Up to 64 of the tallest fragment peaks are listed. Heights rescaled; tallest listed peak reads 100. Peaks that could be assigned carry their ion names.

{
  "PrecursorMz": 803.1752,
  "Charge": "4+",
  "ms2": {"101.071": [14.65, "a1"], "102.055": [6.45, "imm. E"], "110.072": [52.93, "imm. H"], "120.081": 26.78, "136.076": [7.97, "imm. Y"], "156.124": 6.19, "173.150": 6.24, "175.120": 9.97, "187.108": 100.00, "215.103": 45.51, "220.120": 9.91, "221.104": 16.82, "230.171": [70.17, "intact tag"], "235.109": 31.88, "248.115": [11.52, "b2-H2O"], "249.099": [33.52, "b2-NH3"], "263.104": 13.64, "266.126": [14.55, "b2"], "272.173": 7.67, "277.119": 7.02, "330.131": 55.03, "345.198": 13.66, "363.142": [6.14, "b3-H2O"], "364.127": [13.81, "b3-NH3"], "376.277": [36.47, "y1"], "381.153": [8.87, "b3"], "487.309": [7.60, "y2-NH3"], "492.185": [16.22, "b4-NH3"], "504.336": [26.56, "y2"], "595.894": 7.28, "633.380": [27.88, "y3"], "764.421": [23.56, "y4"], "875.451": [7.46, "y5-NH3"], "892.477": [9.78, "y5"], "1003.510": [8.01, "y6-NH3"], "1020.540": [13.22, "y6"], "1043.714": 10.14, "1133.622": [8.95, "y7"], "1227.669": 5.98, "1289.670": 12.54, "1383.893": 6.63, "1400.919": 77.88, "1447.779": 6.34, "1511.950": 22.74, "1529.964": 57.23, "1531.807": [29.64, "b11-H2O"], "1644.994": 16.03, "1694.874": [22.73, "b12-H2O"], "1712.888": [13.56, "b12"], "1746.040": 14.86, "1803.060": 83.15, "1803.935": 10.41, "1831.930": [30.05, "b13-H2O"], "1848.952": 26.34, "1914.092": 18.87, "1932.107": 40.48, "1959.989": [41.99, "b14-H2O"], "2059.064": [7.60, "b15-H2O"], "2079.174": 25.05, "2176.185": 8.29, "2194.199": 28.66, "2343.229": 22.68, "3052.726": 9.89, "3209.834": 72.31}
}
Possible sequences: {"QHDQLEAQK(+229.16)LEYHQVIQQMEQK(+229.16)": "probable, 90%"}
Modifications: a TMT 6/10/11-plex tag on K9 and a TMT 6/10/11-plex tag on K22 | Formula: C134[13C]8H227N37[15N]2O43S | Theoretical neutral mass: 3208.6705 Da | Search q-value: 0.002 | Species: Homo sapiens | Order not shown by the fragments: Q1-H2, Q4-Y12, H13-V15

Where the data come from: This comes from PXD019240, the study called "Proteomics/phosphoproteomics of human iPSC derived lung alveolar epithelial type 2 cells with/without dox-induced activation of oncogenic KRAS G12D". Sample origin: Homo sapiens. For digestion, trypsin was used. For these measurements the instrument was Q Exactive HF-X. Peaks come from MaxQuant's processed lists, in which most multiply charged fragments are given as 1+.